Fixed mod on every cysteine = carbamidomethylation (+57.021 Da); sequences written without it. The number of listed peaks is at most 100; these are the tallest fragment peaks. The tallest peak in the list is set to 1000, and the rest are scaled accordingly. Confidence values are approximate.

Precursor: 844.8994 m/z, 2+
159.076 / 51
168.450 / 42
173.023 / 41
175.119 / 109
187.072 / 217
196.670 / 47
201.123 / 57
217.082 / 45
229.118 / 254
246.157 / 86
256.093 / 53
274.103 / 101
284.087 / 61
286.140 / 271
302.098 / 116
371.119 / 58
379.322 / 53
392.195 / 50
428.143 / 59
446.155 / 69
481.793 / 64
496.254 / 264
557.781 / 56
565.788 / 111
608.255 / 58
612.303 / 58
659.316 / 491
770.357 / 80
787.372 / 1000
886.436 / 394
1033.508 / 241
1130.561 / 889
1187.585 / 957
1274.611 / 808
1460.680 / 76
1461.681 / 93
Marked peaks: 159.076 = internal GE-CO | 175.119 = y1 | 187.072 = internal GE | 201.123 = a2 | 217.082 = internal ES | 229.118 = b2 | 246.157 = y2 | 256.093 = internal GES-H2O | 274.103 = internal GES | 284.087 = internal DGE-H2O | 286.140 = b3 | 302.098 = internal DGE | 392.195 = y3-NH3 | 496.254 = y4 | 565.788 = y9(2+) | 659.316 = y5 | 787.372 = y6 | 886.436 = y7 | 1033.508 = y8 | 1130.561 = y9 | 1187.585 = y10 | 1274.611 = y11 | 1460.680 = y13 | 1461.681 = y13+i
Best hit: LDGESGPFVQYSYAR
Certainty: very strong, 99%
Competing matches: none close
Modified residues: none; Calculated monoisotopic mass: 1687.7842 Da; Backbone bonds with an ion: 12 of 14; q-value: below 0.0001; Protein: Arginine--tRNA ligase (argS, Q6MLI2); Protein positions: 456-470; Protein's organism: Bdellovibrio bacteriovorus; Measured neutral mass: 1687.784 Da; Stretches of unproven order: L1-D2, S12-Y13

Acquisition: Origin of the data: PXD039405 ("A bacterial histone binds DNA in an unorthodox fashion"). Sample conditions: organism: Bdellovibrio bacteriovorus; material: cells; extract: whole cell extract; method: Q Exactive, HCD, 120 min gradient. Proteins were proteolysed with trypsin. Peptide fragmentation: HCD.